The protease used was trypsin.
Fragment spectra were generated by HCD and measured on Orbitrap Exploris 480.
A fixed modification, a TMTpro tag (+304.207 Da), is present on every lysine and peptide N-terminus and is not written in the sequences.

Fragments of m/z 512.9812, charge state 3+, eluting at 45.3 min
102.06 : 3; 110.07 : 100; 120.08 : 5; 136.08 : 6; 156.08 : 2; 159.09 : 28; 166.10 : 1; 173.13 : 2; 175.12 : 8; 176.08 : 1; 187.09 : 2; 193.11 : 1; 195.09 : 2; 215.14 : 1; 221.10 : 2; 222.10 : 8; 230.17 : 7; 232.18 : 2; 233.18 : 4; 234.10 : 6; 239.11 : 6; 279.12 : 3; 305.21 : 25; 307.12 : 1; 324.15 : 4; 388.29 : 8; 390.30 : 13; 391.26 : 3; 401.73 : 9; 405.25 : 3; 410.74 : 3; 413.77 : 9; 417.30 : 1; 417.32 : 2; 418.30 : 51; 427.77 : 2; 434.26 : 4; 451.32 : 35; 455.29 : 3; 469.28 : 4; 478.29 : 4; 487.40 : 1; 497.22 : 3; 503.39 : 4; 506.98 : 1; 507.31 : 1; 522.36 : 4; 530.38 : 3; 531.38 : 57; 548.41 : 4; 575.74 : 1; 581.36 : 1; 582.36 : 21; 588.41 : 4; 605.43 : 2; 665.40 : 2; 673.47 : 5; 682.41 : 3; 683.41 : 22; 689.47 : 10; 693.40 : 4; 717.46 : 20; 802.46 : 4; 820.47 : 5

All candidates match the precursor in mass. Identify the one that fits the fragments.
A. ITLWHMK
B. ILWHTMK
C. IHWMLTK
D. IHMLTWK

Final answer: B, ILWHTMK. b and y ions matched in the spectrum: 4 for A, 10 for B, 2 for C and 2 for D.

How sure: confident
Peak assignments: immonium H = 110.07, immonium W = 159.09, internal HT-H2O = 221.10, internal HT = 239.11, intact tag = 305.21, internal WH = 324.15, a1 = 390.30, y4-H2O++ = 401.73, y4++ = 410.74, b1 = 418.30, b4++ = 427.77, y1 = 451.32, b5-H2O++ = 469.28, b5++ = 478.29, a2 = 503.39, precursor-H2O+++ = 506.98, precursor-H2O+++ M+1 = 507.31, b2 = 531.38, y2 = 582.36, y3-H2O = 665.40, y3 = 683.41, a3 = 689.47, b3 = 717.46, y4-H2O = 802.46, y4 = 820.47